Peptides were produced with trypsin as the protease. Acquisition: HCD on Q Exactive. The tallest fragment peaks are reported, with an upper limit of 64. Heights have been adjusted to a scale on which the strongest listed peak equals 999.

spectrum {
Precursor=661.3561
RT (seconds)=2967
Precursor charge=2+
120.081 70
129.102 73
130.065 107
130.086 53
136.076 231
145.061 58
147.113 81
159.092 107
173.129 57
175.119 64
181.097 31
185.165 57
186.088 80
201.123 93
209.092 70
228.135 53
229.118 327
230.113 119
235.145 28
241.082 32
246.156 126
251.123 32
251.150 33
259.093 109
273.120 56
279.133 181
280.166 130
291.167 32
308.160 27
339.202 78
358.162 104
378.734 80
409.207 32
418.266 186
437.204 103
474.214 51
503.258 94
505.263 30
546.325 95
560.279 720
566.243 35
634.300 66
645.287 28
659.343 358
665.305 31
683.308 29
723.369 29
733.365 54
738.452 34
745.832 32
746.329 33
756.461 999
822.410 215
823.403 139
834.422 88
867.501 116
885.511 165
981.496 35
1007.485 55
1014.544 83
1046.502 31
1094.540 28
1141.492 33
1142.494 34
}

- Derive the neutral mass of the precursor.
  The expression (m/z − 1.00728) × 2 evaluates to 1320.698 Da.

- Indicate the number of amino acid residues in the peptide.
  Length: 12 residues.

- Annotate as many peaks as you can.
  y_7 at 756.461 | y_4 at 418.266 | y_8 at 885.511 | a_3 at 280.166 | y_8-H2O at 867.501 | int. VEE at 358.162 | b_4 at 437.204 | y_5 at 546.325 | y_9 at 1014.544 | y_1 at 147.113 | y_7++ at 378.734 | int. PLQ at 339.202 | y_1-H2O at 129.102 | b_2 at 209.092 | y_1-NH3 at 130.086 | b_5 at 566.243 | y_7-H2O at 738.452 | a_4 at 409.207 | a_2 at 181.097 | b_6-H2O at 645.287 | b_3 at 308.160

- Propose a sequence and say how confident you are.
  [-17.0265]-QPVEEPLQTGIK
Assignment confidence: confident, 99%

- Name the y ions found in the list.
  y1, y4, y5, y7, y8 and y9.

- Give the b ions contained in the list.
  b2, b3, b4 and b5.

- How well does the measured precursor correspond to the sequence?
  The calculated m/z comes out at 661.3535, for an error of +3.9 ppm.

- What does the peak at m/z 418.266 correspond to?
  What appears at m/z 418.266 is y_4, namely the last 4 residues (TGIK), charge 1+.